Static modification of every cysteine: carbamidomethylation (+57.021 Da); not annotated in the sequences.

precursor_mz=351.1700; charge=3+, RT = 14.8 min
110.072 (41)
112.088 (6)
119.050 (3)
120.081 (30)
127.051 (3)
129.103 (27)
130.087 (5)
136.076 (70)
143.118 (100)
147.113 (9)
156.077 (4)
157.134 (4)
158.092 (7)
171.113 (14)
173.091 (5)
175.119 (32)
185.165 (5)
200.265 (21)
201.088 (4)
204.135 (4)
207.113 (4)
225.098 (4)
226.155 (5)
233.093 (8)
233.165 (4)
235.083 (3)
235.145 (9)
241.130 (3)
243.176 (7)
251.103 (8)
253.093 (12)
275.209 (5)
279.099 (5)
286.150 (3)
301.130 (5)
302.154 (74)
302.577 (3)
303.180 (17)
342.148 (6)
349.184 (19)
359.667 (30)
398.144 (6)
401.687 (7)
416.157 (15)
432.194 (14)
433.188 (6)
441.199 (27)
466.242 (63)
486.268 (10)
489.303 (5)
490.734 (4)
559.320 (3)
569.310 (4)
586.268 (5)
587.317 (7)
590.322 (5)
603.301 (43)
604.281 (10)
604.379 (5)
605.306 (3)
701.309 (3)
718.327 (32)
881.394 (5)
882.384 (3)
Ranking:
  AVYDHYQR | 99%
Modified residues: none
Chemical formula: C47H66N14O14
Calculated monoisotopic mass: 1050.4883 Da
Matched intensity: 70%
Bonds covered: 7 of 7
Order taken from the database: none
Peak identities: 175.12 -> y1, 303.18 -> y2, 466.24 -> y3, 603.30 -> y4, 302.15 -> y4^2, 718.33 -> y5, 359.67 -> y5^2, 881.39 -> y6, 441.20 -> y6^2, 490.73 -> y7^2, 171.11 -> b2, 586.27 -> b5, 158.09 -> y1-17, 286.15 -> y2-17, 432.19 -> y6-18^2, 143.12 -> a2, 225.10 -> DH-28 internal, 251.10 -> YD-28 internal, 253.09 -> DH internal, 279.10 -> YD internal, 301.13 -> HY internal, 416.16 -> YDH internal, 110.07 -> imm. H, 112.09 -> imm. R-17, 136.08 -> imm. Y

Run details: The sample was sourced from Tenebrio molitor. The sample: material: ovary; time: 1 days post-eclosion. Digest: trypsin. Acquisition details: instrument Q Exactive HF, fragmentation HCD.